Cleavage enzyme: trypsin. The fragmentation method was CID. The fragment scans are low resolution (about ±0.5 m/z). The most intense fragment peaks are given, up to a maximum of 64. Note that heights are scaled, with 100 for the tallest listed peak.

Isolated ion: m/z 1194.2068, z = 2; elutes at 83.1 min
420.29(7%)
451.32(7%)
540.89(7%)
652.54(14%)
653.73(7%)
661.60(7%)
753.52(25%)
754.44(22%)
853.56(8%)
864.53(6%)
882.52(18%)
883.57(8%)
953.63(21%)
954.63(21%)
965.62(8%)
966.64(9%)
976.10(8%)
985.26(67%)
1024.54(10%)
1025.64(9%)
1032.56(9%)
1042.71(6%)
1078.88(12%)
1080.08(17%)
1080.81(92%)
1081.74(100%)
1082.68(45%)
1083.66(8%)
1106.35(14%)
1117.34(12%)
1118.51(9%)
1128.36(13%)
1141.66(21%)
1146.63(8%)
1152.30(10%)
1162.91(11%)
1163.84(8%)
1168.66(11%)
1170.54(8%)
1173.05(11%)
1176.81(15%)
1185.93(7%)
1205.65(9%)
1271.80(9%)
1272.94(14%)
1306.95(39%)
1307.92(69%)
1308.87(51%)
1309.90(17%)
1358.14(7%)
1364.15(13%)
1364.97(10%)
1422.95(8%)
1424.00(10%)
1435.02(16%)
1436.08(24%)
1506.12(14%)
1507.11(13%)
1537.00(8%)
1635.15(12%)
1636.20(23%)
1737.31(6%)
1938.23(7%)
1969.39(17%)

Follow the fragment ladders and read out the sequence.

The precursor m/z of 1194.2068 at charge 2+ translates to a neutral mass of 2386.399 Da.

From a start of water plus a proton (19.018), the y ions read from the C-terminal end:
y1 451.32: +432.30 = K(+304.21)
y(n) 652.54: +201.22 = perhaps N + S (order unknown)
y(n) 753.52: +100.98 = T
y(n) 882.52: +129.00 = E
y(n) 953.63: +71.11 = A
y(n) 1024.54: +70.91 = A
y(n) 1081.74: +57.20 = G
y(n) 1307.92: +226.18 = perhaps E + P, or L/I + L/I (order unknown)
y(n) 1422.95: +115.03 = D
From the last y ion up to MH+: 964.46 = a gap, not read here

Take a proton (1.007) as the start and read the b series from the N-terminus:
b1 420.29: +419.28 = D with the terminal +304.21
b3 965.62: +545.33 = perhaps K(+304.21) + L/I (order unknown)
b4 1080.81: +115.19 = D
b6 1306.95: +226.14 = perhaps E + P, or L/I + L/I (order unknown)
b(n) 1435.02: +128.07 = perhaps Q, or A + G (order unknown)
b(n) 1506.12: +71.10 = A
b(n) 1635.15: +129.03 = E

From these steps alone: [+304.2071]-D[545.33]D[226.14]GAAET[201.22]K[+304.2071].

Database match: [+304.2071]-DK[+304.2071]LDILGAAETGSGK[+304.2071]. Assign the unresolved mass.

545.33 Da is K[+304.2071]L, whose residues add up to 545.386.
226.14 Da is IL, whose residues add up to 226.168.
201.22 Da is GSG, whose residues add up to 201.075.
Calculated mass 2386.389 Da; observed 2386.399 Da.

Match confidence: 99%
Interpreted peaks:
420.29	b1
451.32	y1
652.54	y4
653.73	y4 isotope
753.52	y5
864.53	y6-H2O
882.52	y6
883.57	y6 isotope
953.63	y7
965.62	b3
1024.54	y8
1080.81	b4
1081.74	y9
1082.68	y9 isotope
1176.81	b5-NH3 or y10-H2O
1306.95	b6
1307.92	y11
1308.87	y11 isotope
1422.95	y12
1435.02	b8
1506.12	b9
1507.11	b9 isotope
1635.15	b10